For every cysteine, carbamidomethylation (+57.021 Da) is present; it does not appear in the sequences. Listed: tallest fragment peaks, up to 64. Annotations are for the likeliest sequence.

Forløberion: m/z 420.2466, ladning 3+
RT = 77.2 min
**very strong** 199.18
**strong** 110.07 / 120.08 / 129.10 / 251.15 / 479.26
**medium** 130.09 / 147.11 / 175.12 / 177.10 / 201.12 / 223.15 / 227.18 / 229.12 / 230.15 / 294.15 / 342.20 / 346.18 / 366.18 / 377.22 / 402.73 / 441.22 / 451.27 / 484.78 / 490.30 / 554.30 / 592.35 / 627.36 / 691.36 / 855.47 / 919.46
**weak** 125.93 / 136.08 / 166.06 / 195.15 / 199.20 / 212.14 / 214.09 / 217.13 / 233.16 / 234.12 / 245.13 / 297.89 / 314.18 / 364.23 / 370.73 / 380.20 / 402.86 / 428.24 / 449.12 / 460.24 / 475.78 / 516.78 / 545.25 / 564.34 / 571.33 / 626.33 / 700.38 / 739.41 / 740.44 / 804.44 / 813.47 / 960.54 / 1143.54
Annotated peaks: immonium H (110.07); immonium F (120.08); y1-H2O (129.10); y1-NH3 (130.09); y1 (147.11); a2 (199.18); int LD-CO (201.12); int IH-CO (223.15); b2 (227.18); int LD (229.12); y2-CH4SO (230.15); int IH (251.15); y2 (294.15); y5-CH4SO++ (314.18); y5++ (346.18); int IHI (364.23); int DIH (366.18); y3-CH4SO (377.22); y6++ (402.73); y7-CH4SO++ (428.24); y3 (441.22); y7++ (460.24); int LDIH (479.26); y8-CH4SO++ (484.78); y4-CH4SO (490.30); y8++ (516.78); int HIFM[Oxidation] (545.25); y4 (554.30); y5-CH4SO (627.36); y5 (691.36); y6 (804.44); y7-CH4SO (855.47); y7 (919.46)
Top candidate: ILLDIHIFM[Oxidation]K [secure]
Modifications: oxidation on M9 | Formula: C60H99N13O14S | Precursor error: +1.9 ppm | Matched intensity: 76% | Cleavages seen: 8 of 9 | Taxon: Homo sapiens | Neutral mass: 1257.718 Da | Order not fixed by the main ion series: none

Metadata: Origin (species): Homo sapiens. Experimental condition: strain: VCaP; material: prostate cancer cell line. The enzyme used for digestion was trypsin. Recorded with HCD fragmentation (instrument: Q Exactive Plus).